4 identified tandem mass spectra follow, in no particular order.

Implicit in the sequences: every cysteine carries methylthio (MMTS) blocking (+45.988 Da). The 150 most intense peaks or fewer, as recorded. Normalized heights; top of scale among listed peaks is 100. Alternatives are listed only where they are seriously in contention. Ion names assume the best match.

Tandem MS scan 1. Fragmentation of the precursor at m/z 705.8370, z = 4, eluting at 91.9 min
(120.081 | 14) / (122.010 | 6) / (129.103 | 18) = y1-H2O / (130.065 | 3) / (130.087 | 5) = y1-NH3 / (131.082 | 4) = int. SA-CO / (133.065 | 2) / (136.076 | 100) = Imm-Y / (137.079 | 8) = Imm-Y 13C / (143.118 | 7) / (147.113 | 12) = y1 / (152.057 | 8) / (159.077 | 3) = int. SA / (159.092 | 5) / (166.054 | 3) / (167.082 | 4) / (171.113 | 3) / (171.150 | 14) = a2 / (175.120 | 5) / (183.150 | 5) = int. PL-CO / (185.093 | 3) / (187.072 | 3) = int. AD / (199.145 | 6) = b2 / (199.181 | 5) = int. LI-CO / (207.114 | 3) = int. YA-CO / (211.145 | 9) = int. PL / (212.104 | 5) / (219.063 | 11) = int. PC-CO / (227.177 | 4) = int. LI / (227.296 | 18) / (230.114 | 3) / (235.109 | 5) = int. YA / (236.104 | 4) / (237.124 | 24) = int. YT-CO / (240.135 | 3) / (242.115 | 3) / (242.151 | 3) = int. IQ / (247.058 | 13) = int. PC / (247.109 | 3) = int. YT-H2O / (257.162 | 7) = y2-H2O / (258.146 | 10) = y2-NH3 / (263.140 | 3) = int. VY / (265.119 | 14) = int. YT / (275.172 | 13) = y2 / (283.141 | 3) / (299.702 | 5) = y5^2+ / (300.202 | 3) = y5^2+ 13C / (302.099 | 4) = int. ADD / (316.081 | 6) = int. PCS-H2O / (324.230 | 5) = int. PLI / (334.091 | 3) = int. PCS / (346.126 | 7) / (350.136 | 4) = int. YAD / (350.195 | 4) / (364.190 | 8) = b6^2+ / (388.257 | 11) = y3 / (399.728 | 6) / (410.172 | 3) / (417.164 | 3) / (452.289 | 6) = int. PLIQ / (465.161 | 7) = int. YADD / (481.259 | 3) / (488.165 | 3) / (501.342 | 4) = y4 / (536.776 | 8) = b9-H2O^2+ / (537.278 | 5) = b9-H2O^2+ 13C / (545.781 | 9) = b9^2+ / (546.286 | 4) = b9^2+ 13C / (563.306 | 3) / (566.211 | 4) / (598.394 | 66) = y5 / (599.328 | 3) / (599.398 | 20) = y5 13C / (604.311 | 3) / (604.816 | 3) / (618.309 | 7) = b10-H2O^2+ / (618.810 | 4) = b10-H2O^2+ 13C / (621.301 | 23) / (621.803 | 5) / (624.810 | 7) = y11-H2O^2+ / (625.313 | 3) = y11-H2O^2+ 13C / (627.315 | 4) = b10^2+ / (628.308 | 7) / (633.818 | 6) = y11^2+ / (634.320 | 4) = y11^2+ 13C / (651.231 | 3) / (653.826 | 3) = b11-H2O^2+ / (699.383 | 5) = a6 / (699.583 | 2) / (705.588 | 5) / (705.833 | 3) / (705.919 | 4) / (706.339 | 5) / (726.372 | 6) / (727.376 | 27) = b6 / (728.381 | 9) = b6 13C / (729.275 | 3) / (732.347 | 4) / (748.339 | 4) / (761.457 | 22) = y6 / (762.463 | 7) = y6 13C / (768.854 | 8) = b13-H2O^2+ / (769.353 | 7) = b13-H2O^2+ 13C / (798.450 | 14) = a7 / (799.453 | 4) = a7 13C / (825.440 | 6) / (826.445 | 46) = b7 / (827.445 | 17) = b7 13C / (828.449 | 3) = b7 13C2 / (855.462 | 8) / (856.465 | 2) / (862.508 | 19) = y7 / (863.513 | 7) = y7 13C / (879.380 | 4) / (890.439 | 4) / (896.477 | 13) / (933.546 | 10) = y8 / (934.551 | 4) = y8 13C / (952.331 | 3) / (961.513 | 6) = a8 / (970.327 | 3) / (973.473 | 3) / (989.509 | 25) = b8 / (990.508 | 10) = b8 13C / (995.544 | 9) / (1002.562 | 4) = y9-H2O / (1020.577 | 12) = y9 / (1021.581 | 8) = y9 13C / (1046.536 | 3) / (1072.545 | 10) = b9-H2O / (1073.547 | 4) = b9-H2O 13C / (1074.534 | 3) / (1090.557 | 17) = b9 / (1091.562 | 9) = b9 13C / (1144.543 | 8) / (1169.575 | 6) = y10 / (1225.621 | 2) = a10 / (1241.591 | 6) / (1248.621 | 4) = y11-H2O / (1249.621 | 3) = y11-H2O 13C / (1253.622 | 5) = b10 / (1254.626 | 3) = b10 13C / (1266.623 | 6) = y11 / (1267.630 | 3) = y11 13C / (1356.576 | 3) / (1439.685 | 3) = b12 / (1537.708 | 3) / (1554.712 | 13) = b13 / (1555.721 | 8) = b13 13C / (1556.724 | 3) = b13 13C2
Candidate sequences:
#1 VVDREQVYTYADDPCSATYPLIQK, probability 0.99
Modifications: only the fixed ones
Matched intensity: 75%
Observed mass: 2819.319 Da
Order taken from the database: D3-Q6, A11-D12

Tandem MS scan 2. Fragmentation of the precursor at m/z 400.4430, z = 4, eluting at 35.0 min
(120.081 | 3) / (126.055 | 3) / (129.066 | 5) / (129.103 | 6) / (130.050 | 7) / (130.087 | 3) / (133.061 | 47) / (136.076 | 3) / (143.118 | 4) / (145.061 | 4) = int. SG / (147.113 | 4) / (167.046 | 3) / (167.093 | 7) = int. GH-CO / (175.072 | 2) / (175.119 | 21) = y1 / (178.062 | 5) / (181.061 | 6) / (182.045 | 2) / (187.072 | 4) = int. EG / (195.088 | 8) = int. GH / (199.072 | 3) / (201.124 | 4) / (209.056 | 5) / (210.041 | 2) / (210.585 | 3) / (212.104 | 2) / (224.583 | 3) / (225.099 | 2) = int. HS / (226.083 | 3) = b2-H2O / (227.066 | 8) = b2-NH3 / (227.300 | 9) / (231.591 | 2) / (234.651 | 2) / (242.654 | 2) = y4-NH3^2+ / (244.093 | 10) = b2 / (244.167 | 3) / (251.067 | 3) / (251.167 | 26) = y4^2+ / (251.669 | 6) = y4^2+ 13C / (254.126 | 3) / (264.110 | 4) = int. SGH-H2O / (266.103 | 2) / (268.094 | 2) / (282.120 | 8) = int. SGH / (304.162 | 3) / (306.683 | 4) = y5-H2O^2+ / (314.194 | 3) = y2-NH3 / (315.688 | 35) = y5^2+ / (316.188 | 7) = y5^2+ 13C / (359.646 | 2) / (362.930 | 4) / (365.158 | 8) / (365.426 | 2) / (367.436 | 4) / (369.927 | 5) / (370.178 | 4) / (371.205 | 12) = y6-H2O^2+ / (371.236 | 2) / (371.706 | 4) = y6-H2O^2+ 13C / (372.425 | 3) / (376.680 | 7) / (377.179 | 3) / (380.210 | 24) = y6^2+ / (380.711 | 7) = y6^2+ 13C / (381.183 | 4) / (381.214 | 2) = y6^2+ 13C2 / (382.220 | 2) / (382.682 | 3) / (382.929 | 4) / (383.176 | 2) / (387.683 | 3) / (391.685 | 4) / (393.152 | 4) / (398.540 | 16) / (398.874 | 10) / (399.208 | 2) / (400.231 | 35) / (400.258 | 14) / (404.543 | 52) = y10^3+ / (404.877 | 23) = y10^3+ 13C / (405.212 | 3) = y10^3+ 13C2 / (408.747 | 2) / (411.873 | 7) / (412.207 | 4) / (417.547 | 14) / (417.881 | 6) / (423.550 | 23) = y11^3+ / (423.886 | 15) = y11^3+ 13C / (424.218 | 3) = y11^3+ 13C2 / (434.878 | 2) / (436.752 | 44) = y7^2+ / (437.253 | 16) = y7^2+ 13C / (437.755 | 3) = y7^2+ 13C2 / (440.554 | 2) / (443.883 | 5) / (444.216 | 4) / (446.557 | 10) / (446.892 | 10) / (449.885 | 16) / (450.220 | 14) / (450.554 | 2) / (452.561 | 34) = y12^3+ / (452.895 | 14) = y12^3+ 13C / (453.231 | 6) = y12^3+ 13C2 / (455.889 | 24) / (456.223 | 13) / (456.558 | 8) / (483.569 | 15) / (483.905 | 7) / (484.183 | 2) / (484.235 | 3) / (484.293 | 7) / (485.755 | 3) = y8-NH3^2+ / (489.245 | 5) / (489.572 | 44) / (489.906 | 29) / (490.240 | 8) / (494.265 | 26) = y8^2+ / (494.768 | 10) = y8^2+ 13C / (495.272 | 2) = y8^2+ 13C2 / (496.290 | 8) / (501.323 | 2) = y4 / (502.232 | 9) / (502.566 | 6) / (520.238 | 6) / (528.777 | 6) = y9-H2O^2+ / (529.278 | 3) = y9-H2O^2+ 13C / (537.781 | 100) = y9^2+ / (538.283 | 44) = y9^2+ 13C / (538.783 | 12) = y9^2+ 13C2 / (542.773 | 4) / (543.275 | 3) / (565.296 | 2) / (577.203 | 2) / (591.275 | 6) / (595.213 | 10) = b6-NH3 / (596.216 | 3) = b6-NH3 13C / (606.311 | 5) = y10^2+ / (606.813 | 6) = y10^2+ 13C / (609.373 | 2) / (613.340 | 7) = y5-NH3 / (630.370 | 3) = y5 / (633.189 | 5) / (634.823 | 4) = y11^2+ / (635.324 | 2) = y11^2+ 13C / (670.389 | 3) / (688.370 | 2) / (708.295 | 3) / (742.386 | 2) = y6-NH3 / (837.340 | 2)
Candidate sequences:
#1 DQSGHSDLEEGIRR, probability 0.99
Modifications: none
Matched intensity: 53%
Observed mass: 1597.743 Da
Order taken from the database: D1-Q2, G11-R13

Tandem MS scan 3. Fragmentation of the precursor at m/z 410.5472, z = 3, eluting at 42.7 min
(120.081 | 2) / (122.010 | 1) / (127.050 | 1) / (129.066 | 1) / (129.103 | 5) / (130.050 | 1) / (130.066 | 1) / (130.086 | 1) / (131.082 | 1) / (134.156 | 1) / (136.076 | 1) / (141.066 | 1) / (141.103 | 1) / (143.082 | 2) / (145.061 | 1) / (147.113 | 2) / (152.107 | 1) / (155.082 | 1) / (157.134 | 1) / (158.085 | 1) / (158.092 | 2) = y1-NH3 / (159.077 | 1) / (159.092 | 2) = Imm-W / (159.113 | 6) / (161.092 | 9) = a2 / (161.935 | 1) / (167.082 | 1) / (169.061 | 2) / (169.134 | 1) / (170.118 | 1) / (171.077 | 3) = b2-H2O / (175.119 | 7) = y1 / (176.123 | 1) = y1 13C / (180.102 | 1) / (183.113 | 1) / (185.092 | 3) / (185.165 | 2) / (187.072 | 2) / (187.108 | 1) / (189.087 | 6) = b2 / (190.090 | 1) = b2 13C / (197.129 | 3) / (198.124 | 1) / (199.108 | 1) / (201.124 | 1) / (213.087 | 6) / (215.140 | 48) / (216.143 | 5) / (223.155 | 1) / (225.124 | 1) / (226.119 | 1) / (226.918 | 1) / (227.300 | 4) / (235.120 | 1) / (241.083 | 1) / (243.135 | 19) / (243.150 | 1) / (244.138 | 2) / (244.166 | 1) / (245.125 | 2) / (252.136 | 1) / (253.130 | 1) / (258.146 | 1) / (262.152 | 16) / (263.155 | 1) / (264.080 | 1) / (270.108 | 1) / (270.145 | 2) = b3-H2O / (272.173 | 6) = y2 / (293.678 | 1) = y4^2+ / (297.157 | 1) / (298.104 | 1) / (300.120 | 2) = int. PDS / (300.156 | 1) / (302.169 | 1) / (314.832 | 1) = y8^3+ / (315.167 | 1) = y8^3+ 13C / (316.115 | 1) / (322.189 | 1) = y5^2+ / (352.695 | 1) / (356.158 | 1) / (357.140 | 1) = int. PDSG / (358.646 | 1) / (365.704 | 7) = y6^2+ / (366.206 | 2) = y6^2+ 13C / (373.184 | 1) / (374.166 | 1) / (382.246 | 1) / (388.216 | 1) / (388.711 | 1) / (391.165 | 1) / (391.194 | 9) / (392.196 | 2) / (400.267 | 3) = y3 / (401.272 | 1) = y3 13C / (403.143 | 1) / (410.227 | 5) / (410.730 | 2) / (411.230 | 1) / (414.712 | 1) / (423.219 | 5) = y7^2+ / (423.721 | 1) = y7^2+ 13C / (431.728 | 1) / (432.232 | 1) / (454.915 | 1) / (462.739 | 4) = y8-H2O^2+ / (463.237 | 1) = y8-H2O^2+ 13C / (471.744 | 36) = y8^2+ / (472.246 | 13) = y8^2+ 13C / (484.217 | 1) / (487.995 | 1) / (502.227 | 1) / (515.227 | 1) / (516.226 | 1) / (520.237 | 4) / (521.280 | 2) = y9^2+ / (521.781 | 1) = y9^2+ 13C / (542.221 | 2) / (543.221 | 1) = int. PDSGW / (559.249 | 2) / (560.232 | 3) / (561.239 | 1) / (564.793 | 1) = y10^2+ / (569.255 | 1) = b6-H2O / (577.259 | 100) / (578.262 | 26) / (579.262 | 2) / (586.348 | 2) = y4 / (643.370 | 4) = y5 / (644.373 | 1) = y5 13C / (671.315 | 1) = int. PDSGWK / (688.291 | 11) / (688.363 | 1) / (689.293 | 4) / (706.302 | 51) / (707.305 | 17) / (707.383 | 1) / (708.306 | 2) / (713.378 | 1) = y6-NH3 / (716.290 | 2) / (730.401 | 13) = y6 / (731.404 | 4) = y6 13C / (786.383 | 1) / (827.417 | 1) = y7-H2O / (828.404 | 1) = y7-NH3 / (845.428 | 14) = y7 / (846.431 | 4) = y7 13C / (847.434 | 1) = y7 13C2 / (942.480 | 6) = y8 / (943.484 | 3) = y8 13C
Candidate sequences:
#1 TSVPDSGWKPR, probability 0.99
Modifications: none
Matched intensity: 29%
Observed mass: 1228.620 Da
Order taken from the database: none

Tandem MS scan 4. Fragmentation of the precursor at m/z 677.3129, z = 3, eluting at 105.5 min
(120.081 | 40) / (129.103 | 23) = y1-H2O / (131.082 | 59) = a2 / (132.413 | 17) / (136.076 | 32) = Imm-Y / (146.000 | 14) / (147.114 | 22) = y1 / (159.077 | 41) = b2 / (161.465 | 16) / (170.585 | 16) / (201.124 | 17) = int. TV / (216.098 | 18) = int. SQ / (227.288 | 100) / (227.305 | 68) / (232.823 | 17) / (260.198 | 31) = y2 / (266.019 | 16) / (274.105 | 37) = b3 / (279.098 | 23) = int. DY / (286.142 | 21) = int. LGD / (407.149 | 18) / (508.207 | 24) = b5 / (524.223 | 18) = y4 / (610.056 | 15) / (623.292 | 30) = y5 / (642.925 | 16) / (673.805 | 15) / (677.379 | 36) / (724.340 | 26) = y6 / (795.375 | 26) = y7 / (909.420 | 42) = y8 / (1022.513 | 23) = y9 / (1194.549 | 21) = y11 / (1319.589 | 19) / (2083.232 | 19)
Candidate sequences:
#1 SADYASQLGDLNATVCDLK, probability 0.99
Modifications: only the fixed ones
Matched intensity: 55%
Observed mass: 2028.917 Da
Order taken from the database: S1-A2, Y4-A5, S6-L8, G9-D10, C16-D17

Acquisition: Organism of origin: Arabidopsis thaliana. Experimental condition: strain: Col-0; material: seedlings, 7-day-old; extract: streptavidin pull-down of biotinylated proteins, on-bead trypsin digest. For digestion, trypsin was used. Acquired on Orbitrap Exploris 480 with HCD.